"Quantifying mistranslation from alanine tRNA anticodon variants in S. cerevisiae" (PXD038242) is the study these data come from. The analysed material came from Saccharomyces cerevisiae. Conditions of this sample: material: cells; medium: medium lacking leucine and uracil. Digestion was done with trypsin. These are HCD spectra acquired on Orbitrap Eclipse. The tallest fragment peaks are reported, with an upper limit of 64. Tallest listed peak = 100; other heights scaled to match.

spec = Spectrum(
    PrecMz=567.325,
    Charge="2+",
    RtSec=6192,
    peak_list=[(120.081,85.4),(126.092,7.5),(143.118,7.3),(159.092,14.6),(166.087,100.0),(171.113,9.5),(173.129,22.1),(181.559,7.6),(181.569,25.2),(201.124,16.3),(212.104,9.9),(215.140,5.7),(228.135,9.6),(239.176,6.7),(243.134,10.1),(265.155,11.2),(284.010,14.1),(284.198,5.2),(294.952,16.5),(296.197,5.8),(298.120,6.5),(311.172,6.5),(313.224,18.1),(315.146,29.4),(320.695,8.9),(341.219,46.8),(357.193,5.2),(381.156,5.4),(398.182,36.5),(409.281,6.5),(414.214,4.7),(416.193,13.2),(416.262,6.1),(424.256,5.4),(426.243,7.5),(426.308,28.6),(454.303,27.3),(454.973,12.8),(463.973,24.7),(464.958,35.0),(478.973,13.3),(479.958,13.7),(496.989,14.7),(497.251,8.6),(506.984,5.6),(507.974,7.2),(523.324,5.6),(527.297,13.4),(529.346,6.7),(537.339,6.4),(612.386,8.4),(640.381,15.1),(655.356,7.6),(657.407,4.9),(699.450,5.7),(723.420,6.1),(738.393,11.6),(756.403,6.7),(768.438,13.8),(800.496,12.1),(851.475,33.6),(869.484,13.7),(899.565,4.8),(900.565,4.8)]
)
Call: IGLGIWQTVF
Reliability: 99%
Lower-ranked matches: nothing close
Mods: none
Formula: C56H84N12O13
Monoisotopic mass: 1132.6281 Da
Share of listed intensity explained: 52%
Backbone bonds with an ion: 8 of 9
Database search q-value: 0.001
From protein: Citrate/oxoglutarate carrier protein (YHM2, Q04013)
Location: 281-290
Taxon: Saccharomyces cerevisiae
Observed mass: 1132.635 Da
Residues the ladder does not order: I1-G2
Explained peaks: 166.087 y1, 120.081 immonium F, 341.219 b4, 398.182 int(WQT-H2O), 851.475 b8-H2O, 426.308 a5, 454.303 b5, 313.224 a4, 640.381 b6, 159.092 immonium W, 768.438 b7, 869.484 b8, 416.193 int(WQT), 265.155 y2, 228.135 int(GLG), 171.113 b2, 612.386 a6, 143.118 a2, 357.193 int(GIW), 284.198 b3